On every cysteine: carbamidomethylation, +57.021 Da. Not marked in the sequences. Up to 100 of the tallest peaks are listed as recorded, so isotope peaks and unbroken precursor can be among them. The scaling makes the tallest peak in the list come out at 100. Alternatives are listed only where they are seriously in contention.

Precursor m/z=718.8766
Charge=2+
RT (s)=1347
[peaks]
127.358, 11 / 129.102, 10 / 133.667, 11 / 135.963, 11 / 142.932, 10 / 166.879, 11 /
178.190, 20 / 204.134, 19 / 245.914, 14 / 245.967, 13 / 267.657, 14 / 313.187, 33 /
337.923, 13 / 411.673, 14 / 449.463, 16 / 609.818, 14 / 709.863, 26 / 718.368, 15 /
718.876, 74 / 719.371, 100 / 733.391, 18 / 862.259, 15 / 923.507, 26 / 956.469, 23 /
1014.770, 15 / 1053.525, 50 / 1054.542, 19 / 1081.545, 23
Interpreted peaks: 204.134 (y2), 956.469 (y9), 1053.525 (y10), 313.187 (b3), 129.102 (y1-H2O), 709.863 (precursor-H2O++), 718.876 (precursor++), 719.371 (precursor++ M+1)
Peptide call: ALQAPHSPSKTDGK - strong
Mods: none
Precursor mass error: -2.3 ppm
Explained intensity: 52%
Protein match: Pre-B-cell leukemia transcription factor-interacting protein 1 (PBXIP1, Q96AQ6)
Position in protein: 37-50
Species: Homo sapiens

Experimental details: The biological material was derived from Homo sapiens. Experimental condition: material: retinal pigment epithelium, organelle-enriched fraction; clinical group: early AMD (Minnesota Grading System stage 2). Proteolysis: trypsin. Acquired on Orbitrap Fusion Lumos.